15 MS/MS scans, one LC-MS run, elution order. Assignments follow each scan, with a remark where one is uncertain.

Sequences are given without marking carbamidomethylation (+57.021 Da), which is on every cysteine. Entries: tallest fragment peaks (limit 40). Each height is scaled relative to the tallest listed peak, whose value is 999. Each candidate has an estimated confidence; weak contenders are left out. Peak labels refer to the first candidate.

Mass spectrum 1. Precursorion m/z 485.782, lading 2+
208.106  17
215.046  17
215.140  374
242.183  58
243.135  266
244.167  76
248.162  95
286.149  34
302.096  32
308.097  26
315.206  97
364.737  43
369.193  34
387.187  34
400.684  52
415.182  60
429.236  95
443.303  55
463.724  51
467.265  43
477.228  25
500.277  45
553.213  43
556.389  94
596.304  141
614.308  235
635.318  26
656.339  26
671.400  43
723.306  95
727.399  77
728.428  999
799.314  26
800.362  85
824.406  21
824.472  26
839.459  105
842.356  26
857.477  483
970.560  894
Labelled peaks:
* 215.140 = a2
* 243.135 = b2
* 244.167 = y2
* 315.206 = y3
* 387.187 = a4
* 415.182 = b4
* 429.236 = y8 2+
* 443.303 = y4
* 556.389 = y5
* 671.400 = y6
* 727.399 = b7
* 728.428 = y7
* 839.459 = y8-H2O
* 857.477 = y8
* 970.560 = p
Sequences that fit:
  IEGDLKAPK (50%)
  LEGDIKAPK (50%)

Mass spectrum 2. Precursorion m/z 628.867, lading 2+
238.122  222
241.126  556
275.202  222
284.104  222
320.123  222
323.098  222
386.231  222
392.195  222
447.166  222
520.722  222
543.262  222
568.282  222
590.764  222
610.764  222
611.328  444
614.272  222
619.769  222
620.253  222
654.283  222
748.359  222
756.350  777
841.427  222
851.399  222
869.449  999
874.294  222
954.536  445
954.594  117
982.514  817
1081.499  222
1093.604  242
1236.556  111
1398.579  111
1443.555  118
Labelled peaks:
* 543.262 = b4
* 756.350 = b6
* 869.449 = b7
* 954.536 = a8
* 982.514 = b8
* 1093.604 = b9-NH3
Sequences that fit:
  REQEVNLLKK (85%)
Mods: none
Backbone bonds with an ion: 4 of 9

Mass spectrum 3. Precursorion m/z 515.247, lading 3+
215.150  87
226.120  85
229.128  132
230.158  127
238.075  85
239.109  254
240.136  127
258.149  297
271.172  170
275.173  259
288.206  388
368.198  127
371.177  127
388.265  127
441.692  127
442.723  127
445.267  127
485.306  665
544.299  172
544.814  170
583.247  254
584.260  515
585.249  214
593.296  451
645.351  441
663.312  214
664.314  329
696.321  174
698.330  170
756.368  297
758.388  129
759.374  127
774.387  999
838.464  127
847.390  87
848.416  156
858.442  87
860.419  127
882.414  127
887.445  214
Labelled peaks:
* 271.172 = y2-NH3
* 288.206 = y2
* 583.247 = b5
* 663.312 = y6
* 696.321 = b6
* 848.416 = y8
Sequences that fit:
  THTQDLGQAGSCLR (90%)
Mods: only the fixed ones
Backbone bonds with an ion: 4 of 13
Species: Oncorhynchus mykiss

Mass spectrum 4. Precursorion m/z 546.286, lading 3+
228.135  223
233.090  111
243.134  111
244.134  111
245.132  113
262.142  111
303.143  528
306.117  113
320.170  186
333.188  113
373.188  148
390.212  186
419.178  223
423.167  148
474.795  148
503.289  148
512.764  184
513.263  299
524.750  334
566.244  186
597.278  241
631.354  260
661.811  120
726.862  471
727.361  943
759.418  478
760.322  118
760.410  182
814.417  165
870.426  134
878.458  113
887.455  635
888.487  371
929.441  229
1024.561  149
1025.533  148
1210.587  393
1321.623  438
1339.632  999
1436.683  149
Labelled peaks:
* 243.134 = IE internal
* 373.188 = y3-NH3
* 390.212 = y3
* 503.289 = y4
* 512.764 = y8 2+
* 597.278 = y10-NH3 2+
* 631.354 = y5
* 661.811 = y11-NH3 2+
* 726.862 = y12 2+
* 759.418 = y6
* 870.426 = y7-NH3
* 887.455 = y7
* 1210.587 = y10
* 1321.623 = y11-H2O
* 1339.632 = y11
Sequences that fit:
  ALIEGEHQQQLQSR (99%)
Mods: none
Backbone bonds with an ion: 9 of 13

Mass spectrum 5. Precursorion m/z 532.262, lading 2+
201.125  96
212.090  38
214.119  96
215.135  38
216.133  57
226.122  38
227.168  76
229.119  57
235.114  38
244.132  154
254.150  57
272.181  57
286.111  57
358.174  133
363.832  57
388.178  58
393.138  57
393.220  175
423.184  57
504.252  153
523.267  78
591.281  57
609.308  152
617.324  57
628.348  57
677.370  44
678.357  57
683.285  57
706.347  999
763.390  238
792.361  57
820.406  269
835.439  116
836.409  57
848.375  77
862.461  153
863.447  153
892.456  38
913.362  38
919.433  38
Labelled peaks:
* 214.119 = VN internal
* 216.133 = a3
* 226.122 = b3-H2O
* 244.132 = b3
* 358.174 = b4
* 393.220 = y3
* 504.252 = y4-H2O
* 523.267 = p-H2O 2+
* 591.281 = y5-H2O
* 609.308 = y5
* 706.347 = y6
* 820.406 = y7
Sequences that fit:
  SGVNPSEAFR (90%)
Mods: none
Backbone bonds with an ion: 4 of 9

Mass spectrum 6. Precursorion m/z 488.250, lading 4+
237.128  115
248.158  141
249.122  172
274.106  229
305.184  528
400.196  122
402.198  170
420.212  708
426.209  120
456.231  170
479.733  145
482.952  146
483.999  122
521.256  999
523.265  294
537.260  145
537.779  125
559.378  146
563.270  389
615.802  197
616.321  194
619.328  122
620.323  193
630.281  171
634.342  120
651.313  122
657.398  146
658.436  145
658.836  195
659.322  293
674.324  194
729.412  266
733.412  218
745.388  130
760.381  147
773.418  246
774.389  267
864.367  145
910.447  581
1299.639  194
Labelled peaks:
* 248.158 = y2
* 305.184 = y3
* 400.196 = VHY internal
* 402.198 = y4-H2O
* 420.212 = y4
* 483.999 = p-NH3 4+
* 521.256 = y5
* 537.260 = b9 2+
* 616.321 = y6-H2O
* 634.342 = y6
* 658.836 = b12 2+
* 674.324 = b6
* 760.381 = y8-H2O
* 910.447 = b8
* 1299.639 = b12-NH3
Sequences that fit:
  KGQTCVVHYVGSLTDGTK (90%)
Mods: only the fixed ones
Backbone bonds with an ion: 8 of 17

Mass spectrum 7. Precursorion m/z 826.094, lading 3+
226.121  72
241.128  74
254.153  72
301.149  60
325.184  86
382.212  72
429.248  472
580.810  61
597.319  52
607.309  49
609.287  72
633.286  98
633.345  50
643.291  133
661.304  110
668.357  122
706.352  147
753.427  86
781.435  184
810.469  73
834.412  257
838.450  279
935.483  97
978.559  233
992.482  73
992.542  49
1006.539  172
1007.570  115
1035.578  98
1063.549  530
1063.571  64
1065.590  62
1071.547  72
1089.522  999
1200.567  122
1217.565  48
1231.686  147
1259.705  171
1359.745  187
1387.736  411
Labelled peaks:
* 226.121 = QP internal
* 241.128 = b2-NH3
* 382.212 = b9-H2O 2+
* 429.248 = y5
* 580.810 = b14 2+
* 597.319 = b7
* 668.357 = b8
* 706.352 = y8
* 781.435 = b9
* 834.412 = y10
* 838.450 = b10
* 992.482 = y12
* 1006.539 = b12
* 1035.578 = a13
* 1063.571 = b13
* 1089.522 = y13
* 1200.567 = y14-NH3
* 1231.686 = a15
* 1259.705 = b15
* 1359.745 = a16
* 1387.736 = b16
Sequences that fit:
  TRPGAGGALGPAGPVQPGTGAGGYPGAGK (90%)
Mods: none
Backbone bonds with an ion: 13 of 28

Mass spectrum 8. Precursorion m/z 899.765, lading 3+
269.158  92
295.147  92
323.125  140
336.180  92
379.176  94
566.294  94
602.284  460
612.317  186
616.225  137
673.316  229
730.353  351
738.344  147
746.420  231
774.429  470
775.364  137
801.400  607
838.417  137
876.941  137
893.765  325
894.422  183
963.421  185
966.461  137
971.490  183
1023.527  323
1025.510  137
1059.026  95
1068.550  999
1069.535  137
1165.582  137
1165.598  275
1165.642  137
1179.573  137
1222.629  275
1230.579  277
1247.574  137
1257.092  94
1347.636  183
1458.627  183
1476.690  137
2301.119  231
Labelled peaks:
* 379.176 = b5-H2O
* 602.284 = y6
* 673.316 = y7
* 730.353 = y8
* 738.344 = b16 2+
* 801.400 = y9
* 893.765 = p-H2O 3+
* 963.421 = b11-NH3
* 971.490 = y11
* 1059.026 = y23 2+
* 1068.550 = y12
* 1165.598 = y13
* 1179.573 = y26 2+
* 1222.629 = y14
* 1458.627 = b16-NH3
* 2301.119 = y25
Sequences that fit:
  QGPGGPSGERGPPGPM(ox)GPPGLAGAPGESGR (80%)
  QGPGGPSGERGPP(ox)GPMGPPGLAGAPGESGR (10%)

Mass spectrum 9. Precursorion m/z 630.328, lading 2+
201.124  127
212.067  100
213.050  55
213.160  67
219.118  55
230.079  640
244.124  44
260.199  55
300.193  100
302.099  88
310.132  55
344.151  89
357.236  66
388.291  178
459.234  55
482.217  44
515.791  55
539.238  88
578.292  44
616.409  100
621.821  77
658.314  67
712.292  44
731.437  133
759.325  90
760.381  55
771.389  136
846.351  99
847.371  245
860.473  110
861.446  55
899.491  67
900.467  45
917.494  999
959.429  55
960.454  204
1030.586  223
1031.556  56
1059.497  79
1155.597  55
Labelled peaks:
* 212.067 = b2-H2O
* 213.050 = b2-NH3
* 230.079 = b2
* 260.199 = y2
* 300.193 = y5-NH3 2+
* 302.099 = GED internal
* 388.291 = y3
* 515.791 = y9 2+
* 616.409 = y5
* 621.821 = p-NH3 2+
* 731.437 = y6
* 860.473 = y7
* 899.491 = y8-H2O
* 900.467 = y8-NH3
* 917.494 = y8
* 1030.586 = y9
Sequences that fit:
  DNLGEDLDKLK (99%)
Mods: none
Backbone bonds with an ion: 7 of 10

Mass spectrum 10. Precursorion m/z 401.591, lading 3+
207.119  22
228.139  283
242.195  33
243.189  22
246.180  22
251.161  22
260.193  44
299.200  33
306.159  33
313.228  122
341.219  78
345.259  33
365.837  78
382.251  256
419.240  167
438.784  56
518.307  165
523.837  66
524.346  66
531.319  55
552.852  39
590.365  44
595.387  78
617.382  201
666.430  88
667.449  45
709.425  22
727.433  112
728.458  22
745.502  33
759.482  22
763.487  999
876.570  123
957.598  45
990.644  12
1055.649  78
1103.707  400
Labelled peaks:
* 246.180 = y2
* 306.159 = PAH internal
* 341.219 = GGLL internal
* 382.251 = y7 2+
* 419.240 = LPAH internal
* 438.784 = y8 2+
* 518.307 = PAHIV internal
* 523.837 = y10 2+
* 590.365 = b7-H2O
* 595.387 = y5
* 617.382 = PAHIVV internal
* 666.430 = y6
* 727.433 = b8-H2O
* 763.487 = y7
* 876.570 = y8
* 957.598 = b10
* 1103.707 = y11
Sequences that fit:
  VGGLLPAHIVVK (99%)
Mods: none
Backbone bonds with an ion: 7 of 11

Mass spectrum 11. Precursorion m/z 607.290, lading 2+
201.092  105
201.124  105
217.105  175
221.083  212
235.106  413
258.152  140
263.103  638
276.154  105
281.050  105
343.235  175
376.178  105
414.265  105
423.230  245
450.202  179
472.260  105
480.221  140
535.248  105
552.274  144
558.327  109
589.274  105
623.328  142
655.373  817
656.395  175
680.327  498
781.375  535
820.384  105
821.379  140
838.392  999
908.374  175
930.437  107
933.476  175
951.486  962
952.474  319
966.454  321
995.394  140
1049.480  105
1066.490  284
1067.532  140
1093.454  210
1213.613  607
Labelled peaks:
* 235.106 = a2
* 263.103 = b2
* 276.154 = y2
* 423.230 = y3
* 535.248 = y4-NH3
* 552.274 = y4
* 680.327 = y6
* 781.375 = y7
* 820.384 = y8-H2O
* 821.379 = y8-NH3
* 838.392 = y8
* 933.476 = y9-H2O
* 951.486 = y9
* 1049.480 = y10-NH3
* 1066.490 = y10
Sequences that fit:
  FDLGTGAEFEK (99%)
Mods: none
Backbone bonds with an ion: 8 of 10
Species: Oncorhynchus mykiss

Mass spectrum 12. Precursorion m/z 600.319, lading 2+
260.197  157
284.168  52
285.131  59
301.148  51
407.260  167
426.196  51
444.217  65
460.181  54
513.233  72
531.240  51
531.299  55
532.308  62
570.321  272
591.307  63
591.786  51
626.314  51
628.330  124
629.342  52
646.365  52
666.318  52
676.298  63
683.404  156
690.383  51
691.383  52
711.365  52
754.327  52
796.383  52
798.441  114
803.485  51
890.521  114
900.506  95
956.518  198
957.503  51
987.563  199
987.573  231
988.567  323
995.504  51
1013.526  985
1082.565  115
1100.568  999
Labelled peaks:
* 260.197 = y2
* 301.148 = b4
* 407.260 = y3
* 570.321 = y4
* 591.307 = p-H2O 2+
* 683.404 = y5
* 798.441 = y6
* 956.518 = y8
* 995.504 = y9-H2O
* 1013.526 = y9
* 1082.565 = y10-H2O
* 1100.568 = y10
Sequences that fit:
  VSGGTDLYFLK (99%)
Mods: none
Backbone bonds with an ion: 9 of 10

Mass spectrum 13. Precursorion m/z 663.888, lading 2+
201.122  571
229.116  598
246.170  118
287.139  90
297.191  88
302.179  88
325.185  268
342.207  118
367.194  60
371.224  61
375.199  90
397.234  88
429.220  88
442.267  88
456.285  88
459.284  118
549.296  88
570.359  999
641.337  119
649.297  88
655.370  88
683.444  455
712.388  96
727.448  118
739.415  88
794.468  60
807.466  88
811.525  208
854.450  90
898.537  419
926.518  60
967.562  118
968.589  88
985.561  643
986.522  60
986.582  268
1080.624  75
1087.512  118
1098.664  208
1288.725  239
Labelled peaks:
* 201.122 = a2
* 229.116 = b2
* 325.185 = LPN internal
* 342.207 = b3
* 456.285 = y4-NH3
* 570.359 = y5
* 655.370 = p-NH3 2+
* 683.444 = y6
* 794.468 = y7-NH3
* 854.450 = b8
* 898.537 = y8
* 967.562 = y9-H2O
* 985.561 = y9
* 1080.624 = y10-H2O
* 1098.664 = y10
Sequences that fit:
  DLLSSQLPNLVK (99%)
Mods: none
Backbone bonds with an ion: 6 of 11

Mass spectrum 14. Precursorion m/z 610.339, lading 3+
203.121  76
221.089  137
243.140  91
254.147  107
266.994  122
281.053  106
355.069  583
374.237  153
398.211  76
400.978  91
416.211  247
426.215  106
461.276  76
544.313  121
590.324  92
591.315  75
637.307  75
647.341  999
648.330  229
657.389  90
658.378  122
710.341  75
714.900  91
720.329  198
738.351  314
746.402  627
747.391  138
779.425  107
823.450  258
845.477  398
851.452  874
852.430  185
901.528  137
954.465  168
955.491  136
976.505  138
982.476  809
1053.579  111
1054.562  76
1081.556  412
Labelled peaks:
* 254.147 = b3-H2O
* 398.211 = y4-H2O
* 416.211 = y4
* 544.313 = y5
* 657.389 = y6
* 658.378 = y12 2+
* 714.900 = y13 2+
* 779.425 = y14 2+
* 901.528 = y8
Sequences that fit:
  GTIEILSDVMLIKPGDK (90%)
Mods: none
Backbone bonds with an ion: 7 of 16

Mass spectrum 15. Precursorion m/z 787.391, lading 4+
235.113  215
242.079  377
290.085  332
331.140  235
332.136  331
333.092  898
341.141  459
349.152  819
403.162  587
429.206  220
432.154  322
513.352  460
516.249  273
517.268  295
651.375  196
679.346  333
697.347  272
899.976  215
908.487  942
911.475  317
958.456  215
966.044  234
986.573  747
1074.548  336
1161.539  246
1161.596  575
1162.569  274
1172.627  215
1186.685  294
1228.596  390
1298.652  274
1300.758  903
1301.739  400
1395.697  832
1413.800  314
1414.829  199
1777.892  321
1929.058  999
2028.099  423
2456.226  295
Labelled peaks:
* 331.140 = b3-H2O
* 349.152 = b3
* 679.346 = PTTEIH internal
* 697.347 = y5
* 911.475 = y7
* 1074.548 = y8
* 1161.596 = y9
* 1228.596 = y21 2+
* 1298.652 = y10
* 1395.697 = y11
* 1777.892 = y15
* 2456.226 = y21
Sequences that fit:
  NSFLTQPTTEIHPDGLPHSYTIIMMFR (90%)
Mods: none
Backbone bonds with an ion: 9 of 26

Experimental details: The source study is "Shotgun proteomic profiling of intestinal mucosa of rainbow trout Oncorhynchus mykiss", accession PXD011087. The analysed material came from Oncorhynchus mykiss. Experimental condition: material: posterior intestinal mucosa; treatment: mock exposure (sterile tryptic soya broth); time: 3 days post exposure; extract: FASP tryptic digest. The peptides come from proteins digested with trypsin. Note that the instrument was TripleTOF 5600.